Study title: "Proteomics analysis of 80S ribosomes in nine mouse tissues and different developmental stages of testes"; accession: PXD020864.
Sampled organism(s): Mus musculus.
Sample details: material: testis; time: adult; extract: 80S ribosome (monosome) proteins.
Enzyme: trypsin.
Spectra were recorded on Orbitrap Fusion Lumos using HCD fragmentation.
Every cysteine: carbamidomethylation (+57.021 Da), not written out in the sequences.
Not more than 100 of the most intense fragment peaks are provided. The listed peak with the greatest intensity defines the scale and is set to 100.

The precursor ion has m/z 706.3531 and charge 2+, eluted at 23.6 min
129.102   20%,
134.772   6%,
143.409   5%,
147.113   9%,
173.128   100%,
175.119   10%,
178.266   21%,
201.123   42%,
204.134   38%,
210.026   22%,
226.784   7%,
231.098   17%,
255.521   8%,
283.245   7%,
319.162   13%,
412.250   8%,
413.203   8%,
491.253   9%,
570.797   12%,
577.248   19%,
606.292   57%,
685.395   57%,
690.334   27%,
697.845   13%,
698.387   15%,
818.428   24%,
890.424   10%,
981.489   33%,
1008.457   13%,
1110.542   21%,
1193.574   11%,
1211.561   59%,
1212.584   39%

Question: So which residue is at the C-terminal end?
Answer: Lysine [K].

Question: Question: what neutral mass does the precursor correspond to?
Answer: 1410.692 Da = 2 × (m/z − 1.00728).

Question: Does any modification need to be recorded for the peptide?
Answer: No reportable modification.

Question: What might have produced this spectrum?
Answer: TVTEYKIEEDGK, 0.99

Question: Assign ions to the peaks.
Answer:
y1-H2O 129.102
y1 147.113
a2 173.128
b2 201.123
y2 204.134
TE internal 231.098
y3 319.162
b4-H2O 413.203
y8++ 491.253
y5 577.248
y10++ 606.292
y6 690.334
precursor-NH3++ 697.845
y7 818.428
y8 981.489
y9 1110.542
y10-H2O 1193.574
y10 1211.561

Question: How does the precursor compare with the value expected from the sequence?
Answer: By calculation the m/z is 706.3512, which means an error of +2.7 ppm.

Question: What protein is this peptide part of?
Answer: Eukaryotic translation initiation factor 3 subunit G (Eif3g, Q9Z1D1), residues 66 to 77.